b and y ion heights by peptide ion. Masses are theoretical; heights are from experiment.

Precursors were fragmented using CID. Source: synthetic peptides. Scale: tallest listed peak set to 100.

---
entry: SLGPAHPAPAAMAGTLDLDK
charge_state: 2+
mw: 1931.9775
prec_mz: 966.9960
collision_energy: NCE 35
productMz: [1370.698, 563.294, 866.938, 1202.609, 731.383, 1558.768, 838.427, 1172.588, 1101.551, 754.382, 761.404, 1273.646, 832.441, 893.943, 1443.741, 1671.852, 1034.519, 1507.757, 603.335, 899.473, 1330.657, 1786.879, 375.224, 490.251, 517.763, 923.480, 1229.609, 660.346, 665.832, 704.383, 779.888, 828.436]
abundance: [100, 25, 24, 20, 10, 10, 9, 8, 7, 6, 6, 6, 5, 5, 5, 5, 4, 4, 3, 3, 3, 3, 2, 2, 2, 2, 2, 1, 1, 1, 1, 1]
ion: ["y14", "b6", "y18++", "y12", "b8", "b17", "y17++", "b13", "b12", "y15++", "y7", "y13", "y8", "b19++", "b16", "b18", "y10", "y15", "y5", "b10", "b15", "b19", "y3", "y4", "y10++", "y19++", "b14", "b7", "b15++", "y6", "b17++", "b9"]

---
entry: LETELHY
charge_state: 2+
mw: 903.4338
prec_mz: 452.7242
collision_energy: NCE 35
productMz: [662.314, 243.134, 396.182, 432.224, 561.267, 791.357, 723.367, 182.081, 344.182, 362.187, 319.140, 473.224, 331.661]
abundance: [100, 44, 13, 6, 6, 6, 5, 4, 4, 3, 2, 2, 1]
ion: ["y5", "b2", "y6++", "y3", "y4", "y6", "b6", "y1", "b3", "b6++", "y2", "b4", "y5++"]

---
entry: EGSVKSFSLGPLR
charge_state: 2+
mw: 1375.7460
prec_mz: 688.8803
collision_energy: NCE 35
productMz: [876.494, 624.359, 789.462, 442.277, 642.393, 1004.589, 502.798, 552.332, 555.361, 385.256, 595.848, 588.299, 935.483, 373.172, 501.267, 735.367, 1202.642, 274.103, 992.505, 545.282, 822.399, 1103.657, 368.187]
abundance: [100, 44, 33, 27, 27, 26, 21, 10, 10, 9, 8, 7, 7, 5, 4, 4, 4, 3, 3, 2, 2, 2, 1]
ion: ["y8", "y12++", "y7", "y4", "y6", "y9", "y9++", "y10++", "y5", "y3", "y11++", "b6", "b9", "b4", "b5", "b7", "b12", "b3", "b10", "b11++", "b8", "y10", "b7++"]

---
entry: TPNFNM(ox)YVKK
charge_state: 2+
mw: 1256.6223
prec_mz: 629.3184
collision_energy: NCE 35
productMz: [530.268, 578.795, 798.418, 1059.529, 945.486, 983.429, 1111.524, 275.208, 460.219, 473.247, 537.340, 199.108, 574.262, 684.375, 721.297, 884.361, 374.276, 556.266, 313.151]
abundance: [100, 92, 31, 29, 27, 27, 22, 18, 8, 8, 8, 6, 6, 6, 6, 6, 4, 4, 2]
ion: ["y8++", "y9++", "y6", "y8", "y7", "b8", "b9", "y2", "b4", "y7++", "y4", "b2", "b5", "y5", "b6", "b7", "y3", "b9++", "b3"]

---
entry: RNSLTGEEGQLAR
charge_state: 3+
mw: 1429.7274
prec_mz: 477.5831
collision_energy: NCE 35
productMz: [544.320, 444.215, 593.297, 359.240, 572.315, 673.363, 430.217, 629.337, 537.283, 758.379, 487.299, 628.815, 536.755, 175.119, 480.741, 887.422, 401.706, 358.183, 859.427, 471.267, 802.405, 271.151, 315.172, 944.443, 236.137, 960.474]
abundance: [100, 86, 44, 40, 39, 39, 35, 35, 26, 25, 24, 22, 21, 13, 8, 7, 6, 5, 4, 3, 3, 2, 2, 2, 1, 1]
ion: ["y5", "b8++", "b11++", "y3", "b5", "y6", "y8++", "b6", "y10++", "b7", "y4", "b12++", "b10++", "y1", "y9++", "b8", "y7++", "b3", "y8", "b4", "y7", "b2", "b6++", "b9", "b4++", "y9"]

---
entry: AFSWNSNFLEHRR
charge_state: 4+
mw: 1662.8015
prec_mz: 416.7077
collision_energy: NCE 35
productMz: [482.573, 429.241, 486.262, 219.113, 529.778, 355.706, 353.521, 586.800, 531.595, 324.510, 453.562, 391.535, 234.643, 286.496, 468.279, 606.267, 299.164, 306.145]
abundance: [100, 24, 22, 15, 15, 13, 10, 9, 6, 4, 4, 3, 2, 2, 2, 2, 1, 1]
ion: ["y11+++", "y6++", "y7++", "b2", "y8++", "y5++", "y8+++", "y9++", "y12+++", "y7+++", "y10+++", "y9+++", "y3++", "y6+++", "y3", "b5", "y4++", "b3"]

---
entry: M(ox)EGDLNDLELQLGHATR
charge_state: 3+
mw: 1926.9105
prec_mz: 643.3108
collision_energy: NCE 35
productMz: [826.883, 826.424, 740.399, 683.857, 797.913, 626.836, 890.945, 541.284, 895.511, 569.322, 449.134, 512.780, 654.368, 277.085, 782.427, 791.288, 448.259, 1033.414, 484.263, 676.261, 562.218, 276.167, 347.204, 1024.553, 242.635, 271.146, 327.688, 334.107, 391.717, 877.407, 904.372, 1274.557]
abundance: [100, 88, 36, 28, 26, 19, 19, 18, 14, 11, 10, 10, 10, 9, 9, 7, 6, 6, 5, 5, 4, 3, 3, 3, 2, 2, 2, 2, 2, 2, 2, 1]
ion: ["b15++", "y15++", "y13++", "y12++", "y14++", "y11++", "y16++", "y5", "y8", "y10++", "b4", "y9++", "y6", "b2", "y7", "b7", "y8++", "b9", "y4", "b6", "b5", "y2", "y3", "y9", "y4++", "y5++", "y6++", "b3", "y7++", "b16++", "b8", "b11"]

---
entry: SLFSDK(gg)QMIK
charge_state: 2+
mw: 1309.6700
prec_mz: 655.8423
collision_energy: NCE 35
productMz: [555.784, 963.493, 1164.572, 761.434, 876.461, 1110.561, 519.296, 612.326, 1051.488, 260.197, 348.192, 550.251, 792.389, 391.237, 482.250, 526.247, 582.790, 920.447, 201.123, 435.224, 381.221, 396.698, 438.734]
abundance: [100, 31, 16, 11, 11, 11, 7, 7, 6, 5, 5, 5, 5, 4, 4, 4, 4, 4, 3, 2, 1, 1, 1]
ion: ["y8++", "y7", "b9", "y5", "y6", "y8", "y4", "y9++", "b8", "y2", "b3", "b5", "b6", "y3", "y7++", "b8++", "b9++", "b7", "b2", "b4", "y5++", "b6++", "y6++"]

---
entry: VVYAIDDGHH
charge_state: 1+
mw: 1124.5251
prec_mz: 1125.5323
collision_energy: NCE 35
productMz: [970.463, 927.396, 465.184, 580.211, 764.332, 833.404, 693.295, 776.383, 350.157, 546.329, 661.356, 433.245]
abundance: [100, 13, 8, 8, 7, 7, 5, 5, 4, 3, 3, 2]
ion: ["b9", "y8", "y4", "y5", "y7", "b8", "y6", "b7", "y3", "b5", "b6", "b4"]

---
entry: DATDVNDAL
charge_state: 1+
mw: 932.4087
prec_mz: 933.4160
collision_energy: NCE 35
productMz: [802.321, 731.284, 502.214, 616.257, 747.352, 403.146, 646.304, 432.209, 531.277]
abundance: [100, 24, 17, 13, 12, 5, 5, 3, 3]
ion: ["b8", "b7", "b5", "b6", "y7", "b4", "y6", "y4", "y5"]

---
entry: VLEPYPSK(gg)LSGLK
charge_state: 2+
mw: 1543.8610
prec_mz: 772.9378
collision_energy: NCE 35
productMz: [602.318, 943.557, 1203.673, 472.282, 666.862, 517.334, 553.814, 342.202, 404.250, 614.832, 723.404, 1332.716, 846.504, 1028.541, 1106.620]
abundance: [100, 25, 21, 12, 11, 7, 3, 2, 2, 2, 2, 2, 1, 1, 1]
ion: ["b5", "y8", "y10", "y8++", "y11++", "y5", "y9++", "b3", "y4", "b10++", "y12++", "y11", "y7", "b8", "y9"]

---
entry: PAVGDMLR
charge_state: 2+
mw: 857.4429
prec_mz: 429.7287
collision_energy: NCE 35
productMz: [690.360, 591.292, 169.097, 761.397, 268.166, 419.243, 440.214, 534.270, 175.119, 325.187, 288.203, 345.684, 684.339]
abundance: [100, 64, 43, 24, 17, 17, 9, 8, 3, 3, 2, 2, 2]
ion: ["y6", "y5", "b2", "y7", "b3", "y3", "b5", "y4", "y1", "b4", "y2", "y6++", "b7"]

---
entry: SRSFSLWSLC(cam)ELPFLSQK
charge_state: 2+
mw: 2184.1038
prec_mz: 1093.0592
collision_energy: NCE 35
productMz: [1466.710, 719.409, 1353.626, 864.436, 1823.915, 1064.552, 832.493, 1321.682, 1710.831, 1121.566, 1224.583, 362.203, 1507.761, 1910.947, 678.357, 951.468, 1234.650, 475.287, 961.535, 912.461, 565.273, 622.356, 1049.543, 1563.762, 1941.978, 478.241, 855.919, 1020.006, 1620.845, 677.316, 782.385, 955.977, 1707.877]
abundance: [100, 53, 50, 22, 21, 19, 16, 15, 12, 11, 9, 8, 8, 8, 7, 7, 7, 6, 6, 4, 3, 3, 3, 3, 3, 2, 2, 2, 2, 1, 1, 1, 1]
ion: ["b12", "y6", "b11", "b7", "b15", "b9", "y7", "y11", "b14", "y9", "b10", "y3", "y12", "b16", "b6", "b8", "y10", "y4", "y8", "b15++", "b5", "y5", "y17++", "b13", "y16", "b4", "b14++", "b17++", "y13", "b11++", "b13++", "b16++", "y14"]

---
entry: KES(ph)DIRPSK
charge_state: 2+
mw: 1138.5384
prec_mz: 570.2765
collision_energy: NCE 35
productMz: [540.170, 506.229, 600.383, 331.198, 487.299, 809.355, 497.224, 715.410, 882.408, 1011.451, 258.145, 993.440, 425.143, 327.131, 653.254, 441.708, 244.153, 234.145, 405.181, 270.589, 300.695, 358.208, 906.408]
abundance: [100, 83, 79, 58, 39, 35, 28, 22, 18, 18, 16, 16, 15, 13, 12, 11, 9, 8, 6, 4, 4, 4, 2]
ion: ["b4", "y8++", "y5", "y3", "y4", "b6", "b8++", "y6", "y7", "y8", "b2", "b8", "b3", "b5++", "b5", "y7++", "y4++", "y2", "b6++", "b4++", "y5++", "y6++", "b7"]